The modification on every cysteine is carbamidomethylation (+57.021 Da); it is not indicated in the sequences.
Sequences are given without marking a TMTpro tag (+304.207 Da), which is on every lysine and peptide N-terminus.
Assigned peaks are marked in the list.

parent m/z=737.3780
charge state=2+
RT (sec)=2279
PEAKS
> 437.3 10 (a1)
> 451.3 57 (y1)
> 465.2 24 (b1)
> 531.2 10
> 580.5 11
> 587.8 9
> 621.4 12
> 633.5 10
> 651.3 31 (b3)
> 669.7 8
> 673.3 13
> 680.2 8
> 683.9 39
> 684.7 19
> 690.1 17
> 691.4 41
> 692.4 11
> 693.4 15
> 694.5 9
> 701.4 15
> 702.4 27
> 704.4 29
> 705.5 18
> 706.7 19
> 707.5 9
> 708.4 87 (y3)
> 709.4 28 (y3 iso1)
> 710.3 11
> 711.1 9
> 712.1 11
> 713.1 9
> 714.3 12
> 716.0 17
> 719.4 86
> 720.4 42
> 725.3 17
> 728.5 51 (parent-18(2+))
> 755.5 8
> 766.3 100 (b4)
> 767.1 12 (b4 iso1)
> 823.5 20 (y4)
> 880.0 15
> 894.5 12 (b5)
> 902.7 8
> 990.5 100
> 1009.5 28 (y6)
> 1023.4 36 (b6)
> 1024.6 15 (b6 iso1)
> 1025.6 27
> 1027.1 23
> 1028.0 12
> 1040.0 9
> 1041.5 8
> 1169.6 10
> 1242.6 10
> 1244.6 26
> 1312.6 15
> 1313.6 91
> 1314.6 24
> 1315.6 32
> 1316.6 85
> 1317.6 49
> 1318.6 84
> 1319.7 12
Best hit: CGEDQEK (98%)
PTMs: only the fixed ones | Elemental formula: C48[13C]14H102N12[15N]4O22S | Monoisotopic mass: 1472.7426 Da | Precursor error: -0.8 ppm | Intensity explained: 30% | Backbone bonds with an ion: 5 of 6 | From protein: Uveal autoantigen with coiled-coil domains and ankyrin repeats (UACA, Q9BZF9) | Position in protein: 834-840 | Taxon: Homo sapiens | Stretches of unproven order: G2-E3

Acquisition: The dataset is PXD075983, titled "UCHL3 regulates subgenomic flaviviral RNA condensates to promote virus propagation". Sampled organism(s): Homo sapiens. Biotin-labelled proteins captured on streptavidin magnetic beads, eluted by boiling, digested, TMT labelled, peptides fractionated; LC-MS/MS on Q Exactive Orbitrap. Sample details: strain: HEK293; material: streptavidin pulldown of cell lysate; extract: biotinylated proteins (BASU proximity labelling, streptavidin enrichment); mixed conditions: ZIKV sfRNA-BoxB or control RNA motif, Zika virus or mock infection. For digestion, trypsin was used. The peptide ions were fragmented by CID; the mass spectrometer was Q Exactive HF. The fragment scans are low resolution (about ±0.5 m/z).